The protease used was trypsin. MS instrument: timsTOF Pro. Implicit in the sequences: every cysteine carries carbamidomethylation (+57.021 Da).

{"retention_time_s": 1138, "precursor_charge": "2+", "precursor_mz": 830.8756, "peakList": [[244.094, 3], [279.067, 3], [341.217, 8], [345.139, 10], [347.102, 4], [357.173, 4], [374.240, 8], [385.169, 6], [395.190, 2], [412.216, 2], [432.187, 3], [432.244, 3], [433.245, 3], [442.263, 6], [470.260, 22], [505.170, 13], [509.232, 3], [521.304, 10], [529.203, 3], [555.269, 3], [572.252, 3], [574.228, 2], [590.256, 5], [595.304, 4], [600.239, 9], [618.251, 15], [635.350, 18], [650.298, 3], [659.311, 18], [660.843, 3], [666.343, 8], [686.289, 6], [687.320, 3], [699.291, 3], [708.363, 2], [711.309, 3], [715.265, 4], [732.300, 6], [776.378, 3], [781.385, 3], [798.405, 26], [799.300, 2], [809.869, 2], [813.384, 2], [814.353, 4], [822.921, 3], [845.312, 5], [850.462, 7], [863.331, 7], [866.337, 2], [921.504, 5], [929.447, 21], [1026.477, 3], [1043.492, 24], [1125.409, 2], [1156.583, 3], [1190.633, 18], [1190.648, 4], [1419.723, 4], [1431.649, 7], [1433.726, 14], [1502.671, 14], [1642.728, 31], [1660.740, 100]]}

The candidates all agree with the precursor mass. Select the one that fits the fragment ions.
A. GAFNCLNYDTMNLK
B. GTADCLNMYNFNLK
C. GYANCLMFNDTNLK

Final answer: B, GTADCLNMYNFNLK.

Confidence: 99%
Fragment annotation: {"y3": 374.240, "y4": 521.304, "y5": 635.350, "y6": 798.405, "y7": 929.447, "y8": 1043.492, "y9": 1156.583, "y11": 1431.649, "y12": 1502.671, "b4": 345.139, "b5": 505.170, "b6": 618.251, "b7": 732.300, "b8": 863.331, "y6-NH3": 781.385, "y8-NH3": 1026.477, "y10-NH3^2+": 650.298, "b6-H2O": 600.239, "b7-NH3": 715.265, "b8-H2O": 845.312, "a6": 590.256, "precursor": 1660.740, "internal ADC": 347.102}